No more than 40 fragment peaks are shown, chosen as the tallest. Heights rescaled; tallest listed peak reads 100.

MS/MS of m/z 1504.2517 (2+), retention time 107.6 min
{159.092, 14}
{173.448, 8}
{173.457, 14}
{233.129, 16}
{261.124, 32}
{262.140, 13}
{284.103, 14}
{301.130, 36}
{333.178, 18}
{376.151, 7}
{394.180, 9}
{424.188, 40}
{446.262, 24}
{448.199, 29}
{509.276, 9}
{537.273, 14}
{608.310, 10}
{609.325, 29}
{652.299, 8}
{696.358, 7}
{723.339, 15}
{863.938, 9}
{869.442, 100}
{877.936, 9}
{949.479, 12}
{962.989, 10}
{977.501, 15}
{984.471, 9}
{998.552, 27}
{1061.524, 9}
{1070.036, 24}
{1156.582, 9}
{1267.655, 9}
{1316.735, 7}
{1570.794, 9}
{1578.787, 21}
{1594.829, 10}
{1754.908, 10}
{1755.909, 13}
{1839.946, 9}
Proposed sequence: WNFLPYRPGLVGGHC[Carbamidomethyl]IGVDPYYLADK
P(correct): 0.90
Modified residues: carbamidomethylation on C15; Molecular formula: C142H203N35O36S; Precursor error: +1.3 ppm; Explained intensity: 72%; Backbone bonds with an ion: 12 of 25; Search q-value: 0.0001; From protein: Nucleotide sugar dehydrogenase (wbtE, D5RFH2); Residues: 246-271; Taxon: Fusobacterium nucleatum; Neutral mass: 3006.489 Da; Residues the ladder does not order: W1-N2, L4-R7, P8-H14, I16-G17, P20-Y21, D25-K26
Peak annotations: 159.092 (imm W); 233.129 (internal-PY-28); 261.124 (internal-PY); 262.140 (y2); 284.103 (b2-17); 301.130 (b2); 333.178 (y3); 376.151 (internal-DPY); 424.188 (internal-PYY); 446.262 (y4); 448.199 (b3); 537.273 (internal-PYYL); 608.310 (internal-PYYLA); 609.325 (y5); 723.339 (internal-PYYLAD); 869.442 (y7); 877.936 (b15^2); 962.989 (b17^2); 977.501 (b7); 984.471 (y8); 1061.524 (b19-17^2); 1070.036 (b19^2); 1594.829 (b14)

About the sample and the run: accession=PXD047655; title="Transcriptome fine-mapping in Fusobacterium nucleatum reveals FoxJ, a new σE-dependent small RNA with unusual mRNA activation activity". The biological source of the sample is Fusobacterium nucleatum subsp. nucleatum ATCC 23726. Sample details: strain: ATCC 23726; material: cells; genome: NZ_CP028109.1. Digest: trypsin. For these measurements the instrument was Orbitrap Fusion and fragmentation was done by HCD.